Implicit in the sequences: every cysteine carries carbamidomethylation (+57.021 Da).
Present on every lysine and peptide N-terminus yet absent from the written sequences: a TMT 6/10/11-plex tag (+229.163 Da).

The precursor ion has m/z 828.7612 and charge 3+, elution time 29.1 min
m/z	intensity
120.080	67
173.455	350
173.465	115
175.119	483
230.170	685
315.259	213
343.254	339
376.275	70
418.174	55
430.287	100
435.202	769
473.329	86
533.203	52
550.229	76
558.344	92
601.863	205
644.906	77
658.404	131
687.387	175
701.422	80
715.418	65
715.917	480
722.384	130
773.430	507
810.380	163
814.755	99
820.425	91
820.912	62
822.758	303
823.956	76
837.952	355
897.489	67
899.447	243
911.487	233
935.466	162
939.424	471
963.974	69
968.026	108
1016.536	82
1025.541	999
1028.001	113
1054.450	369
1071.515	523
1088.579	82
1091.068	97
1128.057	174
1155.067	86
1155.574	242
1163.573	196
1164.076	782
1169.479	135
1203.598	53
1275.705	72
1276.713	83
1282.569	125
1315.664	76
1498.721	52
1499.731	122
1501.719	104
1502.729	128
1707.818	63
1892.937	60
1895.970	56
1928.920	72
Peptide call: ISGAEGTKLDDEFLDMER
Assignment confidence: 99%
Theoretical neutral mass: 2483.2619 Da
Matched intensity: 71%
Bonds covered: 14 of 17
From protein: Endophilin-A3 (SH3GL3, Q99963)
Location: 21-38
Organism: Homo sapiens
Peaks accounted for: 120.080 [F immonium]; 175.119 [y1]; 230.170 [cleaved tag]; 315.259 [a1]; 343.254 [b1]; 418.174 [y3-NH3]; 430.287 [b2]; 435.202 [y3]; 533.203 [y4-NH3]; 550.229 [y4]; 558.344 [b4]; 601.863 [b8(2+)]; 658.404 [b9(2+)]; 687.387 [b5]; 715.917 [b10(2+)]; 773.430 [b11(2+)]; 810.380 [y6]; 822.758 [prec-H2O(3+)]; 837.952 [b12(2+)]; 899.447 [y13(2+)]; 911.487 [b13(2+)]; 939.424 [y7]; 963.974 [y14(2+)]; 968.026 [b14(2+)]; 1016.536 [b15-H2O(2+)]; 1025.541 [b15(2+)]; 1028.001 [y16(2+)]; 1054.450 [y8]; 1071.515 [y17(2+)]; 1091.068 [b16(2+)]; 1155.574 [b17(2+)]; 1169.479 [y9]; 1282.569 [y10]

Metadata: Source organism: Homo sapiens. The sample: material: sperm from semen; clinical group: normal. The peptides result from digestion with trypsin. Acquisition details: instrument Orbitrap Fusion, fragmentation HCD.